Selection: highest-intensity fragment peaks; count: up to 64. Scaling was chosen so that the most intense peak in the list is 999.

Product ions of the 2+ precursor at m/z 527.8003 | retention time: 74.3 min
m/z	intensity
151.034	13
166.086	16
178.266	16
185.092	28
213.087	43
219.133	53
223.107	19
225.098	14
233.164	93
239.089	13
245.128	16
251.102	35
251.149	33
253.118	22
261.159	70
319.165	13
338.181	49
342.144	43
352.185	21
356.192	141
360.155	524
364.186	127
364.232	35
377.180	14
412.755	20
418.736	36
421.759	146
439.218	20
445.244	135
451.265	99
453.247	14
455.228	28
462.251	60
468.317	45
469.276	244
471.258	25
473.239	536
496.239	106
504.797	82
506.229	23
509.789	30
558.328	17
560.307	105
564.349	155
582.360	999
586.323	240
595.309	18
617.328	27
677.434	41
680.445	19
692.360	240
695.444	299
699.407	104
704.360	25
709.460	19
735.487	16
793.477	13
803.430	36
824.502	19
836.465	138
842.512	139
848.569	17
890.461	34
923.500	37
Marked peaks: 219.13 -> y(2) +SI, 356.19 -> y(3) +H, 469.28 -> y(4) +I, 582.36 -> y(5) +I, 695.44 -> y(6) +I, 842.51 -> y(7) +F, 421.76 -> y(7)++, 213.09 -> b(2) +DP, 360.16 -> b(3) +F, 473.24 -> b(4) +I, 586.32 -> b(5) +I, 699.41 -> b(6) +I, 836.47 -> b(7) +H, 418.74 -> b(7)++, 923.50 -> b(8) +S, 462.25 -> b(8)++, 338.18 -> y(3)-H2O, 451.27 -> y(4)-H2O, 564.35 -> y(5)-H2O, 677.43 -> y(6)-H2O, 824.50 -> y(7)-H2O, 412.76 -> y(7)-H2O++, 342.14 -> b(3)-H2O, 455.23 -> b(4)-H2O, 453.25 -> b(8)-H2O++, 185.09 -> a(2), 445.24 -> a(4), 558.33 -> a(5), 225.10 -> int. HS, 233.16 -> int. FI-CO, 245.13 -> int. PF, 251.15 -> int. IH, 261.16 -> int. FI, 364.23 -> int. IIH
Best hit: DPFIIIHSI (99%)
Modified residues: none
Monoisotopic mass: 1053.5859 Da
Mass error: +0.2 ppm
Share of listed intensity explained: 79%
Backbone bonds with an ion: 7 of 8
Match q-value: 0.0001
Source protein: NudC domain-containing protein 1 (NUDCD1, Q96RS6)
Species: Homo sapiens

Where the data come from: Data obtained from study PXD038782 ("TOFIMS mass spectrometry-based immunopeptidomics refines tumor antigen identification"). Derived from Homo sapiens. Digestion: none; peptides measured without protease treatment. Precursor fragmentation: CID.